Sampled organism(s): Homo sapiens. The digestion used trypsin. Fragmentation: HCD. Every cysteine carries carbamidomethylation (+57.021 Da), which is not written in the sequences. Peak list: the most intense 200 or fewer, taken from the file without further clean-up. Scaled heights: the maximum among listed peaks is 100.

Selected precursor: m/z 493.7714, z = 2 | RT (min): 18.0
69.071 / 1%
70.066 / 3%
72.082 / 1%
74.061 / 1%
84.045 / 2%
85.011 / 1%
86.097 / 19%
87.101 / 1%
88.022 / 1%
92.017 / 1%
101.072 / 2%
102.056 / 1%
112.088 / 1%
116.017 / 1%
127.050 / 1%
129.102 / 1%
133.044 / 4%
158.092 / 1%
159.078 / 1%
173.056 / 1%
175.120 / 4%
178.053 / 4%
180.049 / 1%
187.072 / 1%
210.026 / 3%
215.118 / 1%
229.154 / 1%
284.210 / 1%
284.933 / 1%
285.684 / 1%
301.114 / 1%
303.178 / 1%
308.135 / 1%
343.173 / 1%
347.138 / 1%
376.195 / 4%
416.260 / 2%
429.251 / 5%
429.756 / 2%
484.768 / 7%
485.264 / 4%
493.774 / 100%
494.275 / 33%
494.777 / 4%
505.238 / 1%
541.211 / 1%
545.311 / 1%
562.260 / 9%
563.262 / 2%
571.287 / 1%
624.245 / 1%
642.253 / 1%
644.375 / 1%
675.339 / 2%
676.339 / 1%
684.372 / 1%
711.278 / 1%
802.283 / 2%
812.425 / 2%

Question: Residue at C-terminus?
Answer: R, that is, arginine.

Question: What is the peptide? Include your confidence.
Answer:
- EGRVEIQR (99%)

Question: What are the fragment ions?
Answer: 493.77: p^2+, 494.28: p^2+ 13C, 86.10: imm(L/I), 484.77: p-H2O^2+, 429.25: y7^2+, 175.12: y1, 494.78: p^2+ 13C2, 101.07: imm(Q), 812.43: b7, 416.26: y3, 429.76: y7^2+ 13C, 84.05: imm(E-H2O), 644.38: y5, 187.07: b2, 72.08: imm(V), 571.29: b5, 102.06: a1, 303.18: y2, 87.10: imm(L/I) 13C, 112.09: imm(R-NH3), 545.31: y4, 158.09: y1-NH3, 684.37: b6, 343.17: b3, 159.08: a2

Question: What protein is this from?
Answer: Lysyl oxidase homolog 3 (LOXL3, P58215), residues 55 to 62.

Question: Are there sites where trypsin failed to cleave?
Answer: 1, C-terminal to R3.

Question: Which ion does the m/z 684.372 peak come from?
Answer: That's b6 at m/z 684.372, in other words the first 6 residues (EGRVEI), charge 1+.